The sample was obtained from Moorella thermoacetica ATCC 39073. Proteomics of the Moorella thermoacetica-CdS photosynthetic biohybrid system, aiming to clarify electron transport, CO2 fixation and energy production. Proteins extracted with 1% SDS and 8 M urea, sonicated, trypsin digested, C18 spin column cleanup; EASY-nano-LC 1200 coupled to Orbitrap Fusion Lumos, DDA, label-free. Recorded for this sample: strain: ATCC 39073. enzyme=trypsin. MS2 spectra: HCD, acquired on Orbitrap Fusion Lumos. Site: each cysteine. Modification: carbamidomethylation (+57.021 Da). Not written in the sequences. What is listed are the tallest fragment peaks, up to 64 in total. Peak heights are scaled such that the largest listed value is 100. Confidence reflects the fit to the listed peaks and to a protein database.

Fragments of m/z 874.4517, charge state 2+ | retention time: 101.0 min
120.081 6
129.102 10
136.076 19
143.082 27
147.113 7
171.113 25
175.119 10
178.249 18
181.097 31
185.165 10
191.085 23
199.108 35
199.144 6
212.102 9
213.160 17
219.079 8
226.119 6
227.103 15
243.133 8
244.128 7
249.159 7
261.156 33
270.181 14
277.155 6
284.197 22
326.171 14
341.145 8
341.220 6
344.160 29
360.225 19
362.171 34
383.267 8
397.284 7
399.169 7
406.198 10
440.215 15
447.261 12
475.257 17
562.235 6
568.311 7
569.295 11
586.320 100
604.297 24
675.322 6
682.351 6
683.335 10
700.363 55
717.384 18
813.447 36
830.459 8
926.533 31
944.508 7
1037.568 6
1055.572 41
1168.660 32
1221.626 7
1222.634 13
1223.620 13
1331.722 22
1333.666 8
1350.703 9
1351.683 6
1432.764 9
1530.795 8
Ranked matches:
#1 SMPTYLELLNPEVNK (high, 99%)
Mods: none
Molecular formula: C78H126N18O25S
Share of listed intensity explained: 77%
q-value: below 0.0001
Observed mass: 1746.889 Da
Peak assignments: 129.102 [y1-H2O], 136.076 [imm(Y)], 147.113 [y1], 171.113 [PT-CO internal], 181.097 [PT-H2O internal], 191.085 [a2], 199.108 [PT internal], 212.102 [NP internal], 219.079 [b2], 227.103 [PE internal], 243.133 [LE internal], 244.128 [y2-NH3], 249.159 [YL-CO internal], 261.156 [y2], 277.155 [YL internal], 326.171 [PEV internal], 341.145 [NPE internal], 341.220 [LLN internal], 344.160 [PTY-H2O internal], 360.225 [y3], 362.171 [PTY internal], 399.169 [b4-H2O], 406.198 [YLE internal], 440.215 [NPEV internal], 475.257 [PTYL internal], 562.235 [b5-H2O], 568.311 [y5-H2O], 569.295 [y5-NH3], 586.320 [y5], 604.297 [PTYLE internal], 675.322 [b6-H2O], 682.351 [y6-H2O], 683.335 [y6-NH3], 700.363 [y6], 717.384 [PTYLEL internal], 813.447 [y7], 926.533 [y8], 1037.568 [y9-H2O], 1055.572 [y9], 1168.660 [y10], 1331.722 [y11], 1432.764 [y12]